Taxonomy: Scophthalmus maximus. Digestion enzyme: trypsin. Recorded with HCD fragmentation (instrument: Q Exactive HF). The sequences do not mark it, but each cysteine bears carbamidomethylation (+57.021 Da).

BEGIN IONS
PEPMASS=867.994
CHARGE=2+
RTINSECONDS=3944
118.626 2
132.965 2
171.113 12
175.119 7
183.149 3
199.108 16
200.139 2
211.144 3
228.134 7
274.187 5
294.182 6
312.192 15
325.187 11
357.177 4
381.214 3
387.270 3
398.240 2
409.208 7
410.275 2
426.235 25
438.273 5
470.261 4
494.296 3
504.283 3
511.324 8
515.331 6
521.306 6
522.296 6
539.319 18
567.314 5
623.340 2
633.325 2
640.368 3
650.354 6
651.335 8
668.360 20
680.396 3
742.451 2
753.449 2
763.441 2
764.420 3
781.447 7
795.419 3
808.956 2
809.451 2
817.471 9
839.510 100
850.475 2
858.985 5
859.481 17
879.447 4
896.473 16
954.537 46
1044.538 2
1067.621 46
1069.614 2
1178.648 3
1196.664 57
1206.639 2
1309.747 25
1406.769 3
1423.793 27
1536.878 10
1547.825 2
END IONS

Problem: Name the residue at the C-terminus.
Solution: Arginine, R.

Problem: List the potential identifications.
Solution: TPLNLEIDPNIQIVR
Probability: 99%

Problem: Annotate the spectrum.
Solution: 175.119 [y(1)], 274.187 [y(2)], 387.270 [y(3)], 515.331 [y(4)], 742.451 [y(6)], 839.510 [y(7)], 954.537 [y(8)], 1067.621 [y(9)], 1196.664 [y(10)], 1309.747 [y(11)], 1423.793 [y(12)], 1536.878 [y(13)], 817.471 [y(14)++], 199.108 [b(2)], 312.192 [b(3)], 426.235 [b(4)], 539.319 [b(5)], 668.360 [b(6)], 781.447 [b(7)], 896.473 [b(8)], 1178.648 [y(10)-H2O], 1406.769 [y(12)-NH3], 808.956 [y(14)-NH3++], 294.182 [b(3)-H2O], 409.208 [b(4)-NH3], 521.306 [b(5)-H2O], 522.296 [b(5)-NH3], 650.354 [b(6)-H2O], 651.335 [b(6)-NH3], 763.441 [b(7)-H2O], 764.420 [b(7)-NH3], 879.447 [b(8)-NH3], 171.113 [a(2)], 398.240 [a(4)], 511.324 [a(5)], 640.368 [a(6)], 753.449 [a(7)], 858.985 [precursor-H2O++], 859.481 [precursor-NH3++], 183.149 [int. PL-CO], 200.139 [int. LN-CO], 211.144 [int. PL], 228.134 [int. LN], 325.187 [int. PLN], 357.177 [int. NLE], 438.273 [int. PLNL], 470.261 [int. LNLE], 567.314 [int. PLNLE], 680.396 [int. PLNLEI], 809.451 [y(14)-NH3++ 13C]

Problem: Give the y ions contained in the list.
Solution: y1, y2, y3, y4, y6, y7, y8, y9, y10, y11, y12, y13 and y14.